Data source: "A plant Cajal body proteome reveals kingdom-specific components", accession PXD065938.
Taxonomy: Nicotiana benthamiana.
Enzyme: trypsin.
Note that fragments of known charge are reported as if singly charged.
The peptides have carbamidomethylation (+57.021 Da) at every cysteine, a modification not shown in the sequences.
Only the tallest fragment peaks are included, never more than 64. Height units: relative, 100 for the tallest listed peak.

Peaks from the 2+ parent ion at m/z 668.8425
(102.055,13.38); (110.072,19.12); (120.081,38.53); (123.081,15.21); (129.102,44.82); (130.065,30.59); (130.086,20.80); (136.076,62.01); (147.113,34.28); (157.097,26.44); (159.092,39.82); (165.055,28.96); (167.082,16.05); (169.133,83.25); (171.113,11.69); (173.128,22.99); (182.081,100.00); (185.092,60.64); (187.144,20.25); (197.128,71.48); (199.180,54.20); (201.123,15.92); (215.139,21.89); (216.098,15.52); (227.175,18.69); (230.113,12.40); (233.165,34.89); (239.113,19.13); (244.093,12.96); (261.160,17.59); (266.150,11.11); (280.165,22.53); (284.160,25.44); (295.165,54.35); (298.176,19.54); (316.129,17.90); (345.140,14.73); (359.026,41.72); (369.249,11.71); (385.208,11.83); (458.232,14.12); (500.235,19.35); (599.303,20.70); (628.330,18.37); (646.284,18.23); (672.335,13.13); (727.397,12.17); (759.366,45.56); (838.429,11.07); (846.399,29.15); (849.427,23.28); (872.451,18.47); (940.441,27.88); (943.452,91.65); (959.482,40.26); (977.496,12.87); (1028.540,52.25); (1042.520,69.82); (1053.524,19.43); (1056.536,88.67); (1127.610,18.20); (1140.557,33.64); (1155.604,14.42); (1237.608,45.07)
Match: VPSLSDKWEIY, 99%
PTMs: none; Calculated monoisotopic mass: 1335.6711 Da; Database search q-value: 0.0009; Measured neutral mass: 1335.670 Da; Order not shown by the fragments: S5-D6, W8-E9
Interpreted peaks:
(102.055,13.38) (imm(E)); (110.072,19.12) (?); (120.081,38.53) (?); (123.081,15.21) (?); (129.102,44.82) (?); (130.065,30.59) (?); (130.086,20.80) (?); (136.076,62.01) (imm(Y)); (147.113,34.28) (?); (157.097,26.44) (?); (159.092,39.82) (imm(W)); (165.055,28.96) (?); (167.082,16.05) (?); (169.133,83.25) (a2); (171.113,11.69) (?); (173.128,22.99) (?); (182.081,100.00) (y1); (185.092,60.64) (?); (187.144,20.25) (?); (197.128,71.48) (b2); (199.180,54.20) (?); (201.123,15.92) (?); (215.139,21.89) (?); (216.098,15.52) (?); (227.175,18.69) (?); (230.113,12.40) (?); (233.165,34.89) (?); (239.113,19.13) (?); (244.093,12.96) (?); (261.160,17.59) (?); (266.150,11.11) (b3-H2O); (280.165,22.53) (internal-PSL-H2O); (284.160,25.44) (b3); (295.165,54.35) (y2); (298.176,19.54) (internal-PSL); (316.129,17.90) (?); (345.140,14.73) (?); (359.026,41.72) (?); (369.249,11.71) (?); (385.208,11.83) (internal-PSLS); (458.232,14.12) (?); (500.235,19.35) (internal-PSLSD); (599.303,20.70) (b6); (628.330,18.37) (internal-PSLSDK); (646.284,18.23) (?); (672.335,13.13) (?); (727.397,12.17) (b7); (759.366,45.56) (?); (838.429,11.07) (?); (846.399,29.15) (?); (849.427,23.28) (?); (872.451,18.47) (?); (940.441,27.88) (y7); (943.452,91.65) (?); (959.482,40.26) (?); (977.496,12.87) (?); (1028.540,52.25) (?); (1042.520,69.82) (b9); (1053.524,19.43) (y8); (1056.536,88.67) (?); (1127.610,18.20) (a10); (1140.557,33.64) (y9); (1155.604,14.42) (b10); (1237.608,45.07) (y10)